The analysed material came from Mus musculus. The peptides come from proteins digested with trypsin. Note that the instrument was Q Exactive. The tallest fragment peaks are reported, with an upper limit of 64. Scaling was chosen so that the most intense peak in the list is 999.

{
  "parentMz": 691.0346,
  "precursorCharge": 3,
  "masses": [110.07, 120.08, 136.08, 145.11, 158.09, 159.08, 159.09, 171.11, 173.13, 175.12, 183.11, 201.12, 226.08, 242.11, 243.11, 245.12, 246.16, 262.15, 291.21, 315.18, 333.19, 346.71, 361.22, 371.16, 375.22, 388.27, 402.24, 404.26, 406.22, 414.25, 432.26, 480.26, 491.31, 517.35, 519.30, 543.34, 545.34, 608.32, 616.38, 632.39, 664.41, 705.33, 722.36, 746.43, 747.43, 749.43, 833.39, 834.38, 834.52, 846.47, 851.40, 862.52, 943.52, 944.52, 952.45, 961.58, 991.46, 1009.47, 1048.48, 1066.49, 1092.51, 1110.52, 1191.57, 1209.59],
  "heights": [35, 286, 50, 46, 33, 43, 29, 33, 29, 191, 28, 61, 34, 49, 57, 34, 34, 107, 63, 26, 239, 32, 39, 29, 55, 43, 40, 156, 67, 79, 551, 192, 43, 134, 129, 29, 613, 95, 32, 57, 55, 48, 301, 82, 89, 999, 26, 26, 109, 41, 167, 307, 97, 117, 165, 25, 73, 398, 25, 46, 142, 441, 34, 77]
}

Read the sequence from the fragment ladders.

A precursor at m/z 691.0346 with charge 3+ means a neutral mass of 2070.082 Da.

Starting from water plus a proton (19.018), the y series reads from the C-terminus:
y1 175.12: +156.10 = R
y2 262.15: +87.03 = S
y4 480.26: +218.11 = tentatively A + F, order unknown
y5 608.32: +128.06 = Q
y6 722.36: +114.04 = N
y7 851.40: +129.04 = E
y8 952.45: +101.05 = T
y9 1009.47: +57.02 = G
y10 1110.52: +101.05 = T
y11 1209.59: +99.07 = V
Subtracting the last y ion from MH+: 861.50 = an unassigned stretch

The b ions, taken from the N-terminus, build up from a proton (1.007):
b1 246.16: +245.15 = T with the terminal +144.10
b2 333.19: +87.03 = S
b3 432.26: +99.07 = V
b4 545.34: +113.08 = L/I
b6 749.43: +204.09 = tentatively F + G, order unknown
b7 862.52: +113.09 = L/I
b8 961.58: +99.06 = V

Sequence with mass gaps: (+144.10)-TSVL{204.09}LVTGTENQ{218.11}SR. I and L are not distinguished.

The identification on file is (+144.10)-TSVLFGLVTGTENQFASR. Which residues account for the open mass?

Gap 204.09 -> FG (204.090)
Gap 218.11 -> FA (218.106)
The peptide's calculated mass is 2070.087 Da.

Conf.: confident, 99%
Identified fragments: imm F 120.08, tag ion 145.11, y1-NH3 158.09, internal TG 159.08, internal GL 171.11, internal VT-CO 173.13, y1 175.12, internal VT-H2O 183.11, internal VT 201.12, internal NQ 243.11, y2-NH3 245.12, b1 246.16, y2 262.15, b2-H2O 315.18, b2 333.19, a3 404.26, b3-H2O 414.25, b3 432.26, y4 480.26, a4 517.35, b4 545.34, y5 608.32, y6-NH3 705.33, y6 722.36, b6 749.43, y7-H2O 833.39, y7-NH3 834.38, a7 834.52, y7 851.40, b7 862.52, y8 952.45, b8 961.58, y9-H2O 991.46, y9 1009.47, y10-H2O 1092.51, y10 1110.52, y11-H2O 1191.57, y11 1209.59